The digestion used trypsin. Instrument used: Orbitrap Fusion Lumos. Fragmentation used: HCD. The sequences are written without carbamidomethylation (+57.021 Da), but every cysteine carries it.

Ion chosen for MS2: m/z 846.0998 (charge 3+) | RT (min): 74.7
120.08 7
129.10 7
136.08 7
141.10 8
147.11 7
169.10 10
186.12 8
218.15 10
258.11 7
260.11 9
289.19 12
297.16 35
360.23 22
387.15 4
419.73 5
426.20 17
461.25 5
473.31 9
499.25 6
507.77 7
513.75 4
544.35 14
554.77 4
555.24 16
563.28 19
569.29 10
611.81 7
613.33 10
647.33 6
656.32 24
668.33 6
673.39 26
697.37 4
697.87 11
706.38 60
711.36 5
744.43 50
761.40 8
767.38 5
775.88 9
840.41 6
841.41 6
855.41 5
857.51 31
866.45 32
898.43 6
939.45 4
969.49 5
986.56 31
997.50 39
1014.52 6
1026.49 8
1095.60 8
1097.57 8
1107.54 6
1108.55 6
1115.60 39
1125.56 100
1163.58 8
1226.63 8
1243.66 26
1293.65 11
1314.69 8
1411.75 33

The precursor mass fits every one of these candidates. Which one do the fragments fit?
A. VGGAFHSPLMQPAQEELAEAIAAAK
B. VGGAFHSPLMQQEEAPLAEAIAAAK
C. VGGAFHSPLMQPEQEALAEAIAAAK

Answer: A
b and y ion matches: 28 for A, 19 for B and 21 for C.

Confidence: 0.99
Labelled peaks: y1 147.11 | y2 218.15 | y3 289.19 | y4 360.23 | y5 473.31 | y6 544.35 | y7 673.39 | y8 744.43 | y9 857.51 | y10 986.56 | y11 1115.60 | y12 1243.66 | y13 1314.69 | y14 1411.75 | y14(2+) 706.38 | b6 569.29 | b7 656.32 | b9 866.45 | b10 997.50 | b10(2+) 499.25 | b11 1125.56 | b11(2+) 563.28 | b12(2+) 611.81 | b13 1293.65 | b13(2+) 647.33 | b14(2+) 711.36 | b15(2+) 775.88 | b16(2+) 840.41 | y12-NH3 1226.63 | y12-H2O(2+) 613.33 | y14-H2O(2+) 697.37 | y14-NH3(2+) 697.87 | y15-H2O(2+) 761.40 | b11-H2O 1107.54 | b11-NH3(2+) 554.77 | a2 129.10 | a3 186.12 | int(PA-CO) 141.10 | int(PA) 169.10 | int(QE) 258.11 | int(MQ) 260.11 | int(QPA) 297.16 | int(QEE) 387.15 | int(PAQE) 426.20 | int(PAQEE) 555.24 | int(PAQEEL) 668.33 | Imm-F 120.08 | b11-H2O M+1 1108.55